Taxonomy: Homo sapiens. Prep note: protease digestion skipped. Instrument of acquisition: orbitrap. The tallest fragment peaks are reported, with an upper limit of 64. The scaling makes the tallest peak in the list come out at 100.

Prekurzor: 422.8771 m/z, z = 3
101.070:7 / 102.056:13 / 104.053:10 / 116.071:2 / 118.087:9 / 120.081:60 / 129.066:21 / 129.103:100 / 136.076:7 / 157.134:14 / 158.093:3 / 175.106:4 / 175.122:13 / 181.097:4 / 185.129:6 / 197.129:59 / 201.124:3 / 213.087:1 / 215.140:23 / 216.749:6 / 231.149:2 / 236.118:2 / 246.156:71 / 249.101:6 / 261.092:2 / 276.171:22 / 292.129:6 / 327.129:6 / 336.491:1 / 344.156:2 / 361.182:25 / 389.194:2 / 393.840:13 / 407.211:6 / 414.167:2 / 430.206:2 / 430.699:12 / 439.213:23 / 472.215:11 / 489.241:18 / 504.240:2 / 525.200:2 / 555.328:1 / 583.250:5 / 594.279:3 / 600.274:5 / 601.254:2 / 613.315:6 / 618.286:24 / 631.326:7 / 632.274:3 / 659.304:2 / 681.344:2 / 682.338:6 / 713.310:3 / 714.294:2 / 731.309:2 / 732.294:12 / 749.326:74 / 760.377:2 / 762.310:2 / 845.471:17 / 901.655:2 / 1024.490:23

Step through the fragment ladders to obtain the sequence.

For precursor m/z 422.8771 and charge 3+: neutral mass 1265.609 Da.

y ions: C-terminus first, starting mass water plus a proton (19.018):
y1 175.122: +156.104 = R
y2 246.156: +71.034 = A
y3 361.182: +115.026 = D
y4 489.241: +128.059 = Q
y5 618.286: +129.045 = E
y6 749.326: +131.040 = M
y8 1024.490: +275.164 = a gap that may be F + K (this step gives no order)
Step from the final y ion to the whole peptide (MH+): 242.13 = a gap that may be E + L/I, or K + N (this step gives no order)

The steps fix <gap 242.13><gap 275.164>MEQDAR, where a mass stands for residues that they leave open.

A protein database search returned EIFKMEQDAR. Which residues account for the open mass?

242.13: EI, 242.127 by calculation
275.164: FK, 275.163 by calculation
Calculated mass 1265.607 Da; observed 1265.609 Da.

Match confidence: 99%
Fragment annotation:
- 175.122: y1+
- 246.156: y2+
- 361.182: y3+
- 181.097: y3++
- 489.241: y4+
- 618.286: y5+
- 749.326: y6+
- 439.213: y7++
- 1024.490: y8+
- 158.093: y1-NH3+
- 344.156: y3-NH3+
- 472.215: y4-NH3+
- 236.118: y4-H2O++
- 600.274: y5-H2O+
- 601.254: y5-NH3+
- 731.309: y6-H2O+
- 732.294: y6-NH3+
- 430.206: y7-H2O++
- 430.699: y7-NH3++
- 504.240: y8-NH3++
- 631.326: b5-H2O+
- 760.377: b6-H2O+
- 102.056: a1+
- 215.140: a2+
- 261.092: internal-ME
- 276.171: internal-FK
- 407.211: internal-FKM
- 101.070: Imm-Q
- 104.053: Imm-M
- 120.081: Imm-F